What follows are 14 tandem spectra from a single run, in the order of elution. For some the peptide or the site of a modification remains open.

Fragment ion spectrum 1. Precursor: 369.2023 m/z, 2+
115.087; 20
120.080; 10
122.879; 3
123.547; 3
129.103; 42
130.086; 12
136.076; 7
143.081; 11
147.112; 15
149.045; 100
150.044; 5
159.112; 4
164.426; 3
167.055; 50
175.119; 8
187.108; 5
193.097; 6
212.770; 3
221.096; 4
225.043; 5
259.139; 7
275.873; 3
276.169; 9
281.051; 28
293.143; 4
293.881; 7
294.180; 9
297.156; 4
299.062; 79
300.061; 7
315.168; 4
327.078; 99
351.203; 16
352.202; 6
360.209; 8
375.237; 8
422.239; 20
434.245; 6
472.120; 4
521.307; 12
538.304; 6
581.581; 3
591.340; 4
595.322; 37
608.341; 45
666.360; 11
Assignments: 175.119 [y1], 276.169 [y2], 375.237 [y3], 538.304 [y4], 595.322 [y5], 666.360 [y6], 143.081 [b2], 259.139 [y2-NH3], 115.087 [a2], 136.076 [imm(Y)]
Sequences that fit:
- AAGYVTR 99%
Monoisotopic mass: 736.3868 Da
Intensity explained: 16%
Order not fixed by the main ion series: none
Probable second peptide in the scan: KSVAGFK (2+), giving 147.112 [y1], 294.180 [y2], 351.203 [y3], 422.239 [y4], 521.307 [y5], 608.341 [y6]

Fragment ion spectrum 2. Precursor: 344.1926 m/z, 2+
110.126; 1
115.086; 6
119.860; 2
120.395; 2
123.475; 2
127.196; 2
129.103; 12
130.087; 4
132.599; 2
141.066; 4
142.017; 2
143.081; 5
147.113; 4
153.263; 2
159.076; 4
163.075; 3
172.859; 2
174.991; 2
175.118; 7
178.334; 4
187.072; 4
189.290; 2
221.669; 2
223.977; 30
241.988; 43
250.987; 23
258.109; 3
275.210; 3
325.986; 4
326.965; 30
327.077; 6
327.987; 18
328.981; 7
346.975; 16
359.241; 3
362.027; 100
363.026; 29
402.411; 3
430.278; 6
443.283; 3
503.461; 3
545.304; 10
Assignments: 175.118 [y1], 359.241 [y3], 430.278 [y4], 545.304 [y5], 143.081 [b2], 258.109 [b3], 115.086 [a2]
Sequences that fit:
- AADALAR 90%
Monoisotopic mass: 686.3711 Da
Intensity explained: 10%
Order not fixed by the main ion series: L5-A6

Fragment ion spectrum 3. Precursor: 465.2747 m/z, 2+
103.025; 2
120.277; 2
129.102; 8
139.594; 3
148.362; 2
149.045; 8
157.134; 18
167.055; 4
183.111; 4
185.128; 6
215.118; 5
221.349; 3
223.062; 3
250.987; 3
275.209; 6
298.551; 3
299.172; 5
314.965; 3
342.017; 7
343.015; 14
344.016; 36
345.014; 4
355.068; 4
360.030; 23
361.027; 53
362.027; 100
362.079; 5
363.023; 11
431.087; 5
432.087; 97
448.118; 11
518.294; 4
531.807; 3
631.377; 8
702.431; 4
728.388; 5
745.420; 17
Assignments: 275.209 [y2], 518.294 [y4], 631.377 [y5], 745.420 [y6], 185.128 [b2], 299.172 [b3], 129.102 [y1-H2O], 728.388 [y6-NH3], 157.134 [a2]
Sequences that fit:
- ALNLQDKK 90%
Monoisotopic mass: 928.5342 Da
Intensity explained: 16%
Order not fixed by the main ion series: A1-L2, Q5-D6

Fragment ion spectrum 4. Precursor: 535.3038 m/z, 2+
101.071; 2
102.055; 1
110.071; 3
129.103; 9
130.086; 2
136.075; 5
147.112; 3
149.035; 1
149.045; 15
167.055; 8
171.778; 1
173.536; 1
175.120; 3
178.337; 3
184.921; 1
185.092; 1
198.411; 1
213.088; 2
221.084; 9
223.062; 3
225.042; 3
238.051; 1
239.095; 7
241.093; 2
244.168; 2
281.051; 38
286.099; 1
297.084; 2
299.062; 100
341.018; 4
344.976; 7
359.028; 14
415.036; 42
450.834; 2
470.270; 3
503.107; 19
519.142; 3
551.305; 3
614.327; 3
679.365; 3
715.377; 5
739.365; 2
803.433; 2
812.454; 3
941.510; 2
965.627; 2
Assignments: 175.120 [y1], 470.270 [y4], 812.454 [y8], 941.510 [y9], 679.365 [b7-H2O], 102.055 [imm(E)]
Sequences that fit:
- KESAALPTPR 90%
Monoisotopic mass: 1068.5928 Da
Intensity explained: 4%
Order not fixed by the main ion series: S3-L6, P7-P9

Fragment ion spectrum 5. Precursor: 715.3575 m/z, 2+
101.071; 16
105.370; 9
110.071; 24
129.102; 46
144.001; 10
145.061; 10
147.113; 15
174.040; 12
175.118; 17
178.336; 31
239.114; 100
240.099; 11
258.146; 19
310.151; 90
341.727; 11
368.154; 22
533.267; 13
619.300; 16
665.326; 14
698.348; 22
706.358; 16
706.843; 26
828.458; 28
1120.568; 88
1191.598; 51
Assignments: 147.113 [y1], 619.300 [y5], 1120.568 [y9], 1191.598 [y10], 239.114 [b2], 310.151 [b3], 129.102 [y1-H2O], 258.146 [y2-NH3], 706.358 [parent-H2O++], 706.843 [parent-NH3++], 101.071 [imm(Q)], 110.071 [imm(H)]
Sequences that fit:
- THAPLQYSQEQK 90%
Monoisotopic mass: 1428.6997 Da
Intensity explained: 71%
Order not fixed by the main ion series: T1-H2, P4-Y7, S8-Q11

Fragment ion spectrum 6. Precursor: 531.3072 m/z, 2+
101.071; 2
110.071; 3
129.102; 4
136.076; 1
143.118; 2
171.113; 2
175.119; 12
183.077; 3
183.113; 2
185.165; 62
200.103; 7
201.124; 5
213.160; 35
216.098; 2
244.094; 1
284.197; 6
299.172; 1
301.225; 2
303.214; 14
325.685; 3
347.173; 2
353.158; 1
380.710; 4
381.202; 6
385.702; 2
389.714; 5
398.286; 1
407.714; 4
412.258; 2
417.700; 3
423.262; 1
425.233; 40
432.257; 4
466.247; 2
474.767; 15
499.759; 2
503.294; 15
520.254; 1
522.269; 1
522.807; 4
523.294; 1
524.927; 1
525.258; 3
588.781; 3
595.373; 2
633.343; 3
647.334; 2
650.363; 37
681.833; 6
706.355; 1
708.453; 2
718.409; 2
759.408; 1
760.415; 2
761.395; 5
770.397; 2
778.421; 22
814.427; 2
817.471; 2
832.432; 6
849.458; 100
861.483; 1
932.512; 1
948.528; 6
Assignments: 175.119 [y1], 303.214 [y2], 432.257 [y3], 503.294 [y4], 650.363 [y5], 325.685 [y5++], 778.421 [y6], 389.714 [y6++], 849.458 [y7], 425.233 [y7++], 948.528 [y8], 474.767 [y8++], 213.160 [b2], 284.197 [b3], 412.258 [b4], 759.408 [b7], 633.343 [y5-NH3], 760.415 [y6-H2O], 761.395 [y6-NH3], 380.710 [y6-H2O++], 381.202 [y6-NH3++], 832.432 [y7-NH3], 185.165 [a2], 143.118 [internal VA-CO], 171.113 [internal VA], 200.103 [internal AQ], 299.172 [internal VAQ], 347.173 [internal AQF], 101.071 [imm(Q)]
Sequences that fit:
- LVAQFAEKR 99%
Monoisotopic mass: 1060.6029 Da
Intensity explained: 84%
Order not fixed by the main ion series: none

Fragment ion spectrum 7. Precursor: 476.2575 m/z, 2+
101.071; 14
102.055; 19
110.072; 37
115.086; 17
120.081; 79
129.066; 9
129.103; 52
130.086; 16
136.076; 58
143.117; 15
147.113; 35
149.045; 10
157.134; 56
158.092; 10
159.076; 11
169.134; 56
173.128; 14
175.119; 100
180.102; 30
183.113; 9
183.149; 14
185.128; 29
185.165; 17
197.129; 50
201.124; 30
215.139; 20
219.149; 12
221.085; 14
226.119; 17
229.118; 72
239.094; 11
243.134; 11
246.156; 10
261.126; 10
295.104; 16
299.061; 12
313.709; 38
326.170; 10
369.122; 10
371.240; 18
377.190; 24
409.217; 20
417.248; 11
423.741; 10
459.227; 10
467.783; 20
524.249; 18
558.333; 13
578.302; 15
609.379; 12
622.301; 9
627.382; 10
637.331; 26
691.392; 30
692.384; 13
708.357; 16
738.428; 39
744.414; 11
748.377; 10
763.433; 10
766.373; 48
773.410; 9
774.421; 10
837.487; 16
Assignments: 175.119 [y1], 578.302 [y4], 691.392 [y5], 261.126 [b2], 158.092 [y1-NH3], 774.421 [y6-CH4SO], 197.129 [b2-CH4SO], 101.071 [imm(Q)], 120.081 [imm(F)]
Sequences that fit:
- LM[Oxidation]IQQFR 90%
Monoisotopic mass: 950.5008 Da
Intensity explained: 22%
Order not fixed by the main ion series: L1-M2, Q4-F6

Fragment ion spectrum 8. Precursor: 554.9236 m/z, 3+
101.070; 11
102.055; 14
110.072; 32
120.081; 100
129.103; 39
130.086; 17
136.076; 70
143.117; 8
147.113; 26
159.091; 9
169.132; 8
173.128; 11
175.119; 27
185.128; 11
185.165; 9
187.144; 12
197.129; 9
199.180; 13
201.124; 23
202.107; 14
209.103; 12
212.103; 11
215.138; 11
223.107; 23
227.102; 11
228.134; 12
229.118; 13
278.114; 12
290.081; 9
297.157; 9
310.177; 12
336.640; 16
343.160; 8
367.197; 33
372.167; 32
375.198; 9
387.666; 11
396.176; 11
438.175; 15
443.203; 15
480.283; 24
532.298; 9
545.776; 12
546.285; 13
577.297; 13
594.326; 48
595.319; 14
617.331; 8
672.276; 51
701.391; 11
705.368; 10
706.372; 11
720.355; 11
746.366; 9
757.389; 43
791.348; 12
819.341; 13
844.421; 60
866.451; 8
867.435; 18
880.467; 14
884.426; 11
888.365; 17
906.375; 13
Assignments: 147.113 [y1], 310.177 [y2], 367.197 [y3], 480.283 [y4], 594.326 [y5], 757.389 [y6], 844.421 [y7], 372.167 [b3], 443.203 [b4], 672.276 [b7], 336.640 [b7++], 819.341 [b8], 906.375 [b9], 129.103 [y1-H2O], 130.086 [y1-NH3], 577.297 [y5-NH3], 888.365 [b9-H2O], 791.348 [a8], 209.103 [internal HA], 228.134 [internal NL], 278.114 [internal YN], 110.072 [imm(H)], 120.081 [imm(F)], 136.076 [imm(Y)]
Sequences that fit:
- AYHAGGDFSYNLGYK 99%
Monoisotopic mass: 1661.7474 Da
Intensity explained: 60%
Order not fixed by the main ion series: A1-H3, G5-D7

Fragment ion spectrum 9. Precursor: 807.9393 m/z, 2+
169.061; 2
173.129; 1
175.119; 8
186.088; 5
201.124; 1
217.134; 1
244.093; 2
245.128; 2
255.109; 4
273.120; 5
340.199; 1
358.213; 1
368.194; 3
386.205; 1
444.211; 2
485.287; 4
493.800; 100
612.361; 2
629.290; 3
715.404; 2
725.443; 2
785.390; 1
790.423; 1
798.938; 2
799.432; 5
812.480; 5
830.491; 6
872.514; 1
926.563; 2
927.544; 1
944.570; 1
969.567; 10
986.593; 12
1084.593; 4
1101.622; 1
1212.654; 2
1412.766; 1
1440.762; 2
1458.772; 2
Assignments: 175.119 [y1], 986.593 [y8], 493.800 [y8++], 1101.622 [y9], 715.404 [y12++], 186.088 [b2], 273.120 [b3], 386.205 [b4], 629.290 [b6], 1440.762 [b13], 612.361 [y5-NH3], 725.443 [y6-NH3], 872.514 [y7-NH3], 969.567 [y8-NH3], 485.287 [y8-NH3++], 1084.593 [y9-NH3], 1212.654 [y10-NH3], 1412.766 [y12-NH3], 169.061 [b2-NH3], 255.109 [b3-H2O], 368.194 [b4-H2O], 245.128 [a3], 798.938 [parent-H2O++], 799.432 [parent-NH3++], 173.129 [internal SL-CO], 201.124 [internal SL], 244.093 [internal QD], 358.213 [internal PFL], 444.211 [internal SLQD]
Sequences that fit:
- GQSLQDPFLNALRR 90%
Monoisotopic mass: 1613.8638 Da
Intensity explained: 90%
Order not fixed by the main ion series: G1-Q2, P7-R13

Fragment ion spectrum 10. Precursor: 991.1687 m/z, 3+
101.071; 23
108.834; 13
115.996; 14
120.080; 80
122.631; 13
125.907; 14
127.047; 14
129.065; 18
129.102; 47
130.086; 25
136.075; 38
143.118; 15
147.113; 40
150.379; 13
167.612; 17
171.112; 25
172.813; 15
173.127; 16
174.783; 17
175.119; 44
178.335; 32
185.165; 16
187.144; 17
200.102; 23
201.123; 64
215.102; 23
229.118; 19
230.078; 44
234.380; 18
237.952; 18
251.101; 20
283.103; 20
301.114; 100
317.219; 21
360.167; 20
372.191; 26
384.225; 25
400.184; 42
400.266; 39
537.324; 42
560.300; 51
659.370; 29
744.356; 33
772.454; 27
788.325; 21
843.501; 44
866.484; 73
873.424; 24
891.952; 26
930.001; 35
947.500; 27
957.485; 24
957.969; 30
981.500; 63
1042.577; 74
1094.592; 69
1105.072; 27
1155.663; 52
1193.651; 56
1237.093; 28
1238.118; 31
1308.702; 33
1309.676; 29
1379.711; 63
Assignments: 147.113 [y1], 400.266 [y3], 537.324 [y4], 866.484 [y7], 981.500 [y8], 1094.592 [y9], 1193.651 [y10], 1308.702 [y11], 1379.711 [y12], 891.952 [y15++], 957.485 [y16++], 215.102 [b2], 400.184 [b5], 129.102 [y1-H2O], 130.086 [y1-NH3], 230.078 [internal DGG], 301.114 [internal DGGA], 101.071 [imm(Q)], 120.080 [imm(F)]
Sequences that fit:
- VDGGAVANNFLMQFQADVLDTEVHRPK 90%
Monoisotopic mass: 2970.4658 Da
Intensity explained: 43%
Order not fixed by the main ion series: V1-D2, G3-A5, V6-L11, Q13-Q15, T21-V23, R25-P26

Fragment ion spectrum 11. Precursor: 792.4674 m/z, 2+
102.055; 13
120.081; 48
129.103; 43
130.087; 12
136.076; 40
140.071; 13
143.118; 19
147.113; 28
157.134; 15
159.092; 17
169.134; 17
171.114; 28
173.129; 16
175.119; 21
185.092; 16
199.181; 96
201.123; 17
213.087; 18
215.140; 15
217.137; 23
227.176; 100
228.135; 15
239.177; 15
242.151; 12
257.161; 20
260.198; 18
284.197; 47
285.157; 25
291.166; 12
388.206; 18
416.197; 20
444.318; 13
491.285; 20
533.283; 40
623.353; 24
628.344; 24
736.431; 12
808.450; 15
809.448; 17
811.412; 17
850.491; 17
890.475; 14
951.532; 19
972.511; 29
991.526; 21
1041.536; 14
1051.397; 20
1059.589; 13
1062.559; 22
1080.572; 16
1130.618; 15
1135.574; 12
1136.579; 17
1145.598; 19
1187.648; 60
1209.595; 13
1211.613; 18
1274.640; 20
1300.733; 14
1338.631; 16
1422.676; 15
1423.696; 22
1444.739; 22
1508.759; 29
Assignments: 147.113 [y1], 260.198 [y2], 444.318 [y4], 1059.589 [y9], 1130.618 [y10], 1187.648 [y11], 1300.733 [y12], 171.114 [b2], 284.197 [b3], 1041.536 [b10], 129.103 [y1-H2O], 130.087 [y1-NH3], 143.118 [a2], 102.055 [imm(E)]
Sequences that fit:
- IGIIGAMQQEVAILK 90%
Monoisotopic mass: 1582.9116 Da
Intensity explained: 23%
Order not fixed by the main ion series: I1-G2, M7-E10, A12-I13

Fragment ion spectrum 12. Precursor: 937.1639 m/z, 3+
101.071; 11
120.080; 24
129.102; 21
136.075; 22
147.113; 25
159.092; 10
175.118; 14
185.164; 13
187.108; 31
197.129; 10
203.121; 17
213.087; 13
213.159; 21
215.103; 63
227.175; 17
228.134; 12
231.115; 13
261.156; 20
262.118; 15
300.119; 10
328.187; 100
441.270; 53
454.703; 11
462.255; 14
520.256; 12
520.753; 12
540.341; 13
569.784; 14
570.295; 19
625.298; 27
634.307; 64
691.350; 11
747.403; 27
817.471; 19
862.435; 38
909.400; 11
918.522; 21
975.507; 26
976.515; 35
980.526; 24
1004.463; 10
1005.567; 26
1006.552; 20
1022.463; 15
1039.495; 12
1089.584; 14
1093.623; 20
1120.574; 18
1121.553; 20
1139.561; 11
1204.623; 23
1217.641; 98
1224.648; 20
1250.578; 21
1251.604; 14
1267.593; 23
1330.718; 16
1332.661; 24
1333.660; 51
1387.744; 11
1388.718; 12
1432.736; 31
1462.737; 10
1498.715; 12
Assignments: 147.113 [y1], 462.255 [y4], 918.522 [y8], 1005.567 [y9], 1120.574 [y10], 1217.641 [y11], 1330.718 [y12], 1039.495 [b9], 520.256 [b9++], 569.784 [b10++], 1267.593 [b11], 634.307 [b11++], 129.102 [y1-H2O], 909.400 [b8-NH3], 454.703 [b8-H2O++], 1022.463 [b9-NH3], 1121.553 [b10-NH3], 1250.578 [b11-NH3], 625.298 [b11-H2O++], 1462.737 [b13-NH3], 101.071 [a1], 300.119 [internal PDS], 328.187 [internal LVD], 441.270 [internal VEIV], 120.080 [imm(F)], 159.092 [imm(W)], 520.753 [b9++ isotope]
Sequences that fit:
- QGWQSTHTIVEIVLPDSPFLVDSIK 90%
Monoisotopic mass: 2808.4698 Da
Intensity explained: 48%
Order not fixed by the main ion series: Q1-I9, I12-V13, P18-V21, D22-I24

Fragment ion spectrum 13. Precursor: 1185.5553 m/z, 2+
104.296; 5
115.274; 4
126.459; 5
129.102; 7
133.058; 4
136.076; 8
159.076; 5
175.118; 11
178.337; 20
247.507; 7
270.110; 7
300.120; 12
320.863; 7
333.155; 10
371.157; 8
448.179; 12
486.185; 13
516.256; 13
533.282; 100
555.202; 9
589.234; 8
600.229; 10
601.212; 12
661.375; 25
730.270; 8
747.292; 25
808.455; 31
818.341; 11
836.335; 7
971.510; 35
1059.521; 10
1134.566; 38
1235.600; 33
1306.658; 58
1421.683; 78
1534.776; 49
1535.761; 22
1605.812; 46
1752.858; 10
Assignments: 175.118 [y1], 533.282 [y4], 661.375 [y5], 808.455 [y6], 971.510 [y7], 1134.566 [y8], 1235.600 [y9], 1306.658 [y10], 1421.683 [y11], 1534.776 [y12], 1605.812 [y13], 1752.858 [y14], 836.335 [b8], 516.256 [y4-NH3], 300.120 [b3-H2O], 371.157 [b4-H2O], 486.185 [b5-H2O], 600.229 [b6-H2O], 601.212 [b6-NH3], 747.292 [b7-H2O], 818.341 [b8-H2O], 159.076 [internal SA], 333.155 [internal NFA], 448.179 [internal ADNF], 136.076 [imm(Y)]
Sequences that fit:
- ETSADNFAIDATYYFKPNFR 99%
Monoisotopic mass: 2369.0964 Da
Intensity explained: 84%
Order not fixed by the main ion series: E1-N6, P17-F19

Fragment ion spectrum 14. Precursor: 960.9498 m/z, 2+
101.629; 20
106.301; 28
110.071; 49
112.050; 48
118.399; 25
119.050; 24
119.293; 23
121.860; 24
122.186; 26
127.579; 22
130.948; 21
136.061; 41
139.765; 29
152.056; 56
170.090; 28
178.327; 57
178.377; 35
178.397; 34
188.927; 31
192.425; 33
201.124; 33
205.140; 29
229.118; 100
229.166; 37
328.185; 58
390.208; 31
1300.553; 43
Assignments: 1300.553 [y12], 229.118 [b2], 328.185 [b3], 201.124 [a2], 110.071 [imm(H)]
Sequences that fit:
- VEVVGHTDSTGSEAYNQK 60%
- anything else 40%

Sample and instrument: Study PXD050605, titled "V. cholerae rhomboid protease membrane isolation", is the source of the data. This one is from Vibrio cholerae O1 biovar El Tor str. N16961. Membrane fractions of Vibrio cholerae wild type, a glpG deletion mutant and an rssP insertion mutant were compared by label-free proteomics. The aim was to find proteins that need the rhomboid proteases GlpG or RssP for membrane localization. Conditions of this sample: strain: N16961; material: membrane fraction; fraction: gel band 10. Digestion protease: trypsin. The experiment used Orbitrap Fusion Lumos as its mass spectrometer.